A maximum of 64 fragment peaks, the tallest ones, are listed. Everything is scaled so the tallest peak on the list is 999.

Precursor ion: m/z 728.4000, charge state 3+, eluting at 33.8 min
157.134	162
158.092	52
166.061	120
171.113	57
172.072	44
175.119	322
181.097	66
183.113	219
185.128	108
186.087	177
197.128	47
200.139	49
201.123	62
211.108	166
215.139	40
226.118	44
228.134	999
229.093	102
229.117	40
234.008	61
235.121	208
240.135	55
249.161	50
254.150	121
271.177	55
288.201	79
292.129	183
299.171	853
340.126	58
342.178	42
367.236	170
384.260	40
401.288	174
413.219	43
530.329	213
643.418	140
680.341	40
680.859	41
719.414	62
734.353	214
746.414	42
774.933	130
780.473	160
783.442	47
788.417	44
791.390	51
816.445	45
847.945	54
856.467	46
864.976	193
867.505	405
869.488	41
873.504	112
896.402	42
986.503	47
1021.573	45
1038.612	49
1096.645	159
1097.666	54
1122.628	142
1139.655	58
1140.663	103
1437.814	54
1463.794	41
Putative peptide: (carb)-LNAIYQNNLTKSHIEIIR (confidence 98%)
Mods: carbamylation on the N-terminus; Molecular formula: C96H159N29O29; Bond coverage: 12 of 17; Source protein: Glutathione reductase, mitochondrial (GSR, P00390); Species: Homo sapiens; Order not fixed by the main ion series: L1-A3, N7-L9, T10-K11
What each peak is: 299.17 (int NAI) | 867.51 (y(7)) | 175.12 (y(1)) | 530.33 (y(4)) | 864.98 (y(14)(2+)) | 401.29 (y(3)) | 780.47 (y(6)) | 1096.65 (y(9)) | 643.42 (y(5)) | 774.93 (y(13)-NH3(2+)) | 288.20 (y(2)) | 719.41 (y(12)(2+)) | 271.18 (y(2)-NH3) | 1437.81 (y(12)) | 158.09 (y(1)-NH3) | 783.44 (y(13)(2+)) | 856.47 (y(14)-NH3(2+)) | 342.18 (b(3)) | 384.26 (y(3)-NH3)

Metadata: Sample origin: Homo sapiens. Sample details: material: lung tissue; clinical group: lung squamous cell carcinoma tumor; method: label-free LC-MS/MS, Q Exactive, basic reversed-phase fractionation; fraction: bRPLC fraction 06. Proteins were digested with trypsin. Fragmentation by HCD.